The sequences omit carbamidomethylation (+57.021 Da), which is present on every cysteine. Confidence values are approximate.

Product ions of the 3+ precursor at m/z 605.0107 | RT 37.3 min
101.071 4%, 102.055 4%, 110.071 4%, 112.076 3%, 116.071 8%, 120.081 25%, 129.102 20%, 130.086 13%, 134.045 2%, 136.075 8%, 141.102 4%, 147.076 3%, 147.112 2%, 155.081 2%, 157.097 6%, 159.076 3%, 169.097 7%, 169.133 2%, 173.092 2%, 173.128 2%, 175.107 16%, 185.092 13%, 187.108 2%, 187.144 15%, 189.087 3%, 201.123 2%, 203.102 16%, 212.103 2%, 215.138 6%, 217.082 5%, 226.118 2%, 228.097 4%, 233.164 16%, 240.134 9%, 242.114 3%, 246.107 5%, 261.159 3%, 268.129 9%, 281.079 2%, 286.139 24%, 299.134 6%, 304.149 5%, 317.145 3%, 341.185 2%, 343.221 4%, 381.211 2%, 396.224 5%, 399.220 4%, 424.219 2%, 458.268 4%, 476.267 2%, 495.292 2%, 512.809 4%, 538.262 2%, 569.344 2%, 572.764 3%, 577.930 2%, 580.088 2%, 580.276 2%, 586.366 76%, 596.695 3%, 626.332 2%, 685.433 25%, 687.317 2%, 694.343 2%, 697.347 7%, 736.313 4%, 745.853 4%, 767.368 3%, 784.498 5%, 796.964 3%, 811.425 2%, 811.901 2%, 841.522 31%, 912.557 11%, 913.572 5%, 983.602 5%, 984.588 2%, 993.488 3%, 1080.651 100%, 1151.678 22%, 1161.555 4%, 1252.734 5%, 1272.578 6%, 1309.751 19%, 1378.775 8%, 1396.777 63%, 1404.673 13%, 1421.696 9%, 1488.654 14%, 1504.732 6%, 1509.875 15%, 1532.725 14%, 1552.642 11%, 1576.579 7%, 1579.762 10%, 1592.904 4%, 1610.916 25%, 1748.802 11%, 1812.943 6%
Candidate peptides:
1. TTTLSGTAPAAGVVPSRVK	confident, 99%
PTMs: none
Theoretical neutral mass: 1812.0105 Da
Intensity explained: 67%
Backbone bonds with an ion: 14 of 18
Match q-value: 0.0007
Protein match: Microtubule-associated protein 4 (MAP4, P27816)
Residues: 872-890
Measured neutral mass: 1812.010 Da
Peak identities: 129.102: y1-H2O+ | 130.086: y1-NH3+ | 141.102: AP-CO internal | 147.112: y1+ | 155.081: TA-H2O internal | 157.097: GV internal | 159.076: GT internal | 169.097: AP internal | 173.092: TA internal | 173.128: LS-CO internal | 175.107: a2+ | 185.092: b2-H2O+ | 187.144: TL-CO internal | 201.123: LS internal | 203.102: b2+ | 215.138: TL internal | 228.097: SGT-H2O internal | 240.134: APA internal | 246.107: SGT internal | 286.139: b3-H2O+ | 304.149: b3+ | 317.145: SGTA internal | 343.221: y6++ | 396.224: PAAGV internal | 399.220: b4-H2O+ | 495.292: PAAGVV internal | 569.344: y5-NH3+ | 586.366: y5+ | 685.433: y6+ | 784.498: y7+ | 796.964: y17-H2O++ | 841.522: y8+ | 912.557: y9+ | 983.602: y10+ | 1080.651: y11+ | 1151.678: y12+ | 1252.734: y13+ | 1309.751: y14+ | 1378.775: y15-H2O+ | 1396.777: y15+ | 1509.875: y16+ | 1592.904: y17-H2O+ | 1610.916: y17+

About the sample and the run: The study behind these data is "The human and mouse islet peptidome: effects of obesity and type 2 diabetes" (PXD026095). Species in the dataset: Homo sapiens and Mus musculus. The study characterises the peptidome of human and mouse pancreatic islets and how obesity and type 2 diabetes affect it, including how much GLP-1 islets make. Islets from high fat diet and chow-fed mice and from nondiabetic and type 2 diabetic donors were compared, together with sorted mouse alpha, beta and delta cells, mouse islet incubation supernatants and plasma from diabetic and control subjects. Undigested sample; no protease applied. Spectra from Q Exactive.